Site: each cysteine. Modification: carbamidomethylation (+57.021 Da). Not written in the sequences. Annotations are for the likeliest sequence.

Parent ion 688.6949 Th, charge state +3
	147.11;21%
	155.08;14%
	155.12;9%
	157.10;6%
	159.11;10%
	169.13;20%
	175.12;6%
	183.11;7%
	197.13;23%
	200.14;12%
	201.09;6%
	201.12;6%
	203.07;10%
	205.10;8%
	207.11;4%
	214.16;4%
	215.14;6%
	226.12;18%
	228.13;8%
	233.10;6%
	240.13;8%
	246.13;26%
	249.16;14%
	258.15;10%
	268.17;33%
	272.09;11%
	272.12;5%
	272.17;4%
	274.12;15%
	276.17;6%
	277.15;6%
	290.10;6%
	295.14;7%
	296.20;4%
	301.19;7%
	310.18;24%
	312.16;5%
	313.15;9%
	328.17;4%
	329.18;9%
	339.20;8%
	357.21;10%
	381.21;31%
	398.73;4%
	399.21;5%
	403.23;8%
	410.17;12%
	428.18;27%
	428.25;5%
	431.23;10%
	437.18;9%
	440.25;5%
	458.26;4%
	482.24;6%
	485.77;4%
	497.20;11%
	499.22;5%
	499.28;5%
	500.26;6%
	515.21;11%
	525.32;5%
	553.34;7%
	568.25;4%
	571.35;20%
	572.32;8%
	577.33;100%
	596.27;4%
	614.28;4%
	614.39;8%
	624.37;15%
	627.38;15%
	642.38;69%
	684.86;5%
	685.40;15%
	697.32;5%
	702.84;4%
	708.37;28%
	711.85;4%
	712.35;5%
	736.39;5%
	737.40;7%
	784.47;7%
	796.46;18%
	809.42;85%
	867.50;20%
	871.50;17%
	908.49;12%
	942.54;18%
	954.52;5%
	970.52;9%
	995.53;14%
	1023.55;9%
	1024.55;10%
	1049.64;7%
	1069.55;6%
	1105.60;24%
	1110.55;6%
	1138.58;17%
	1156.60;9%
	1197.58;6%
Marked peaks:
147.11 → y1
310.18 → y2
381.21 → y3
577.33 → y5
708.37 → y6
809.42 → y7
908.49 → y8
995.53 → y9
1110.55 → y10
1197.58 → y11
711.85 → y14++
258.15 → b2
357.21 → b3
458.26 → b4
571.35 → b5
642.38 → b6
796.46 → b8
398.73 → b8++
867.50 → b9
954.52 → b10
1069.55 → b11
702.84 → y14-H2O++
240.13 → b2-H2O
339.20 → b3-H2O
440.25 → b4-H2O
553.34 → b5-H2O
624.37 → b6-H2O
1138.58 → b12-H2O
614.39 → a6
155.08 → int(PG)
169.13 → int(PV-CO)
183.11 → int(VT-H2O)
197.13 → int(PV)
201.12 → int(VT)
203.07 → int(SD)
205.10 → int(TM-CO)
215.14 → int(TL)
226.12 → int(APG)
233.10 → int(TM)
268.17 → int(PVA)
272.09 → int(SDS-H2O)
290.10 → int(SDS)
313.15 → int(PGAS)
328.17 → int(MPV)
399.21 → int(MPVA)
428.18 → int(PGASD)
431.23 → int(PVAY)
515.21 → int(PGASDS)
712.35 → y14++ isotope
Ranked matches:
  KEVTLAPGASDSVTMPVAYK, 0.99
Mods: none
Theoretical neutral mass: 2063.0609 Da
Precursor error: +1.0 ppm
Bond coverage: 16 of 19
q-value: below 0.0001
Source protein: Protein-glutamine gamma-glutamyltransferase K (Tgm1, Q9JLF6)
Location: 633-652
Observed mass: 2063.063 Da
Stretches of unproven order: K1-E2, P7-G8, P16-V17

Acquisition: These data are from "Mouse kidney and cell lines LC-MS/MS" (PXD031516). Species sampled: Mus musculus. Recorded for this sample: genotype: wild type. Peptides were generated by digestion with trypsin. MS2 fragmentation method: HCD.